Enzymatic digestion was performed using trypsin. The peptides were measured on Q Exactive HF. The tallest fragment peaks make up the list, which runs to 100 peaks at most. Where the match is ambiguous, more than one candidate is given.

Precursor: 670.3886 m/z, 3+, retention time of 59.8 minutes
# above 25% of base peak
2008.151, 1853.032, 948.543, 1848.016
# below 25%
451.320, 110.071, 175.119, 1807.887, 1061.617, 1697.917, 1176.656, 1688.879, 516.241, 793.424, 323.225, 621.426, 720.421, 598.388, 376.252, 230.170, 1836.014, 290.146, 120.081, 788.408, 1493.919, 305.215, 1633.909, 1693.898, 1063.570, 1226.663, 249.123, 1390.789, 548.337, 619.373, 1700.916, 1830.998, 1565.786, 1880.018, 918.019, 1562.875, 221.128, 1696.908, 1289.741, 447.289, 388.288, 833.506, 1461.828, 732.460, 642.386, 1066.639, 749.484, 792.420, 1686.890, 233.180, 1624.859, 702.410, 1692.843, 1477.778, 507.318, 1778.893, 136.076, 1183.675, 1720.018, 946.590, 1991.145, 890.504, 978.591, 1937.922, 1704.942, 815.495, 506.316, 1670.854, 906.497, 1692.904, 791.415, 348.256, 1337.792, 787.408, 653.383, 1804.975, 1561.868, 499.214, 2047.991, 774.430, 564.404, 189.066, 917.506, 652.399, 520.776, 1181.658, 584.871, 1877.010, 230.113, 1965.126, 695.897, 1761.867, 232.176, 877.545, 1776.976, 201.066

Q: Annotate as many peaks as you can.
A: 175.119 (y1), 290.146 (y2), 305.215 (whole tag), 348.256 (a1), 376.252 (b1), 447.289 (b2), 499.214 (y4-NH3), 516.241 (y4), 548.337 (b3), 619.373 (b4), 695.897 (y9++), 702.410 (b5-H2O), 720.421 (b5), 774.430 (int(DK[TMTpro]PE)), 815.495 (b6-H2O), 833.506 (b6), 918.019 (b12++), 946.590 (b7), 948.543 (y5), 1061.617 (b8), 1063.570 (y6), 1176.656 (y7), 1289.741 (y8), 1390.789 (y9), 1461.828 (y10), 1493.919 (b9), 1562.875 (y11), 1633.909 (y12), 1720.018 (b11)

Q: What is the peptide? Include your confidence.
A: [TMTpro]-AATATILDK[TMTpro]PEDR
Reliability: 0.99
Lower-ranked matches: none close

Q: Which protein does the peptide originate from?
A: D-dopachrome decarboxylase (Ddt, P80254), residues 25 to 37.

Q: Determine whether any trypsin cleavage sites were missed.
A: No, none.

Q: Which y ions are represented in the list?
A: y1, y2, y4, y5, y6, y7, y8, y9, y10, y11 and y12.

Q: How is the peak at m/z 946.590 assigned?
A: The ion b7 gives the peak at m/z 946.590; it corresponds to the first 7 residues (AATATIL), charge 1+.